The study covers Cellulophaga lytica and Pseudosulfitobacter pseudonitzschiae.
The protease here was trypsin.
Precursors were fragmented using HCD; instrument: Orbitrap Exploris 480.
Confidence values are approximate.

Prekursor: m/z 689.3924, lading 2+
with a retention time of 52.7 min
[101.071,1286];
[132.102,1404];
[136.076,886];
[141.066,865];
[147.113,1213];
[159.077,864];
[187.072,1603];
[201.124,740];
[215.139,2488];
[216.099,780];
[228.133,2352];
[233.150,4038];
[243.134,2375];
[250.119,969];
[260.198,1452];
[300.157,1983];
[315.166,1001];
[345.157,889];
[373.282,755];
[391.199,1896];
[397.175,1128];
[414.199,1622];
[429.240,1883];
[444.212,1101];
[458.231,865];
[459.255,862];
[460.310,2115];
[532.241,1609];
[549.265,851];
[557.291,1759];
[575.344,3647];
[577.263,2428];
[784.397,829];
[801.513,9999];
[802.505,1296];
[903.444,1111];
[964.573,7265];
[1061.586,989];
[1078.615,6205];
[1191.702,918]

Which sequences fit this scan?
ADLNYLIDSLLK (prob. 90%)

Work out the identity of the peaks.
801.513 is y7; 964.573 is y8; 1078.615 is y9; 575.344 is y5; 577.263 is b5; 228.133 is LN internal; 460.310 is y4; 300.157 is b3; 391.199 is LNY internal; 414.199 is b4; 187.072 is b2; 260.198 is y2; 147.113 is y1; 397.175 is b4-17; 1061.586 is y9-17; 1191.702 is y10; 136.076 is Y immonium; 159.077 is a2; 549.265 is a5; 373.282 is y3; 201.124 is SL internal

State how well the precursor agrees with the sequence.
Error in ppm: +11.0 (calculated m/z 689.3848).

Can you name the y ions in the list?
y1, y2, y3, y4, y5, y7, y8, y9 and y10.

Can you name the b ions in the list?
b2, b3, b4 and b5.

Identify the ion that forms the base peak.
The peak at m/z 801.513 comes from y7, that is, the last 7 residues (LIDSLLK), charge 1+.